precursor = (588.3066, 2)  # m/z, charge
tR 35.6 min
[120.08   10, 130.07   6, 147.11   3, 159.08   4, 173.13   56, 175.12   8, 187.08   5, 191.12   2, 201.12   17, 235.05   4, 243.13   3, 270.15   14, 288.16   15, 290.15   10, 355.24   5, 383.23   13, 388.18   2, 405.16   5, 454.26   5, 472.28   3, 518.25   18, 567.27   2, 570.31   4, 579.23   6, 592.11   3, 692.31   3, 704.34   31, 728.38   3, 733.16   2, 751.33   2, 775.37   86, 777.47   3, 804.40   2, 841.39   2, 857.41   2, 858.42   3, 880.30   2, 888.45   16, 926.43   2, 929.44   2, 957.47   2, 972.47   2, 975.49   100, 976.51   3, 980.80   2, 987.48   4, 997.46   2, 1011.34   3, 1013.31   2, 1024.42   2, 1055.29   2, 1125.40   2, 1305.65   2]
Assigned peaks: 173.13 (a2), 175.12 (y1), 201.12 (b2), 270.15 (b3-18), 288.16 (b3), 290.15 (y2), 383.23 (b4-18), 454.26 (b5-18), 472.28 (b5), 518.25 (y4), 704.34 (y5), 775.37 (y6), 888.45 (y7), 957.47 (y8-18), 975.49 (y8)
Rank 1: SLSIAWIDDR
Estimated probability: 0.99
Mods: none | Formula: C52H82N14O17 | Calculated monoisotopic mass: 1174.5982 Da | Precursor error: +0.3 ppm | Bonds covered: 7 of 9 | Protein match: Protein PHLOEM PROTEIN 2-LIKE A1-like (E5676_scaffold1317G00730, A0A5D3BZV6) | Taxon: Cucumis melo | Neutral mass: 1174.599 Da | Residues the ladder does not order: S1-L2, I7-D8

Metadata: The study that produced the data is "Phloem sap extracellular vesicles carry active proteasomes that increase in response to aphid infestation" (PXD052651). Source species: Cucumis melo var. momordica. Sample details: material: phloem sap extracellular vesicles. The proteins were cleaved with trypsin. Recorded on TripleTOF 5600.